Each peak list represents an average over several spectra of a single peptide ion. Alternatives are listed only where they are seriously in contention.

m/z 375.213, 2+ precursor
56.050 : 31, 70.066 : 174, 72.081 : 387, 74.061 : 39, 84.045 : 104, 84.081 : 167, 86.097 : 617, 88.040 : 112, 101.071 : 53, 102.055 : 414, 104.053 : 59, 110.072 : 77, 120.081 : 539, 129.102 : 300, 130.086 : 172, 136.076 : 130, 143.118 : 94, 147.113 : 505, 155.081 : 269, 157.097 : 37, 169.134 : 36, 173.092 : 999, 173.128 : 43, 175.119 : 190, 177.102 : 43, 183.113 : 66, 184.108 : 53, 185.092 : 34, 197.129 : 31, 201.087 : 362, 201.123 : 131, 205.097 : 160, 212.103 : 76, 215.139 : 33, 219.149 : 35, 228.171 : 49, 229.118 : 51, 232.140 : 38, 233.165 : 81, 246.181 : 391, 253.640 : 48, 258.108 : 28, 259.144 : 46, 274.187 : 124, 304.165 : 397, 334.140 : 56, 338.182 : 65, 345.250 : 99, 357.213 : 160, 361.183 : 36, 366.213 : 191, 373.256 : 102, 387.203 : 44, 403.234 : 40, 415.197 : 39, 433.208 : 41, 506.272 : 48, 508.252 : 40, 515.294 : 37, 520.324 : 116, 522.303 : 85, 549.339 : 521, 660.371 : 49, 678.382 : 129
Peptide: AEGFVVK
Assignment confidence: almost certain, 99%
Modifications: none; Molecular formula: C35H56N8O10; Calculated monoisotopic mass: 748.4119 Da; Explained intensity: 61%; Backbone bonds with an ion: 6 of 6; Organism: Escherichia coli; Order not fixed by the main ion series: none
Matched peaks:
56.050 : 31 <?>, 70.066 : 174 <?>, 72.081 : 387 <imm. V>, 74.061 : 39 <?>, 84.045 : 104 <imm. E-H2O>, 84.081 : 167 <imm. K-NH3>, 86.097 : 617 <?>, 88.040 : 112 <?>, 101.071 : 53 <?>, 102.055 : 414 <imm. E>, 104.053 : 59 <?>, 110.072 : 77 <?>, 120.081 : 539 <imm. F>, 129.102 : 300 <y(1)-H2O>, 130.086 : 172 <y(1)-NH3>, 136.076 : 130 <?>, 143.118 : 94 <?>, 147.113 : 505 <y(1)>, 155.081 : 269 <?>, 157.097 : 37 <?>, 169.134 : 36 <?>, 173.092 : 999 <a(2)>, 173.128 : 43 <?>, 175.119 : 190 <?>, 177.102 : 43 <internal GF-CO>, 183.113 : 66 <?>, 184.108 : 53 <?>, 185.092 : 34 <?>, 197.129 : 31 <?>, 201.087 : 362 <b(2)>, 201.123 : 131 <?>, 205.097 : 160 <internal GF>, 212.103 : 76 <?>, 215.139 : 33 <?>, 219.149 : 35 <?>, 228.171 : 49 <y(2)-H2O>, 229.118 : 51 <?>, 232.140 : 38 <?>, 233.165 : 81 <?>, 246.181 : 391 <y(2)>, 253.640 : 48 <?>, 258.108 : 28 <b(3)>, 259.144 : 46 <?>, 274.187 : 124 <?>, 304.165 : 397 <internal GFV>, 334.140 : 56 <internal EGF>, 338.182 : 65 <?>, 345.250 : 99 <y(3)>, 357.213 : 160 <?>, 361.183 : 36 <?>, 366.213 : 191 <?>, 373.256 : 102 <?>, 387.203 : 44 <?>, 403.234 : 40 <internal GFVV>, 415.197 : 39 <?>, 433.208 : 41 <internal EGFV>, 506.272 : 48 <?>, 508.252 : 40 <?>, 515.294 : 37 <?>, 520.324 : 116 <?>, 522.303 : 85 <?>, 549.339 : 521 <y(5)>, 660.371 : 49 <y(6)-H2O>, 678.382 : 129 <y(6)>

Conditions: The sample derives from Escherichia coli. MS2 fragmentation method: HCD.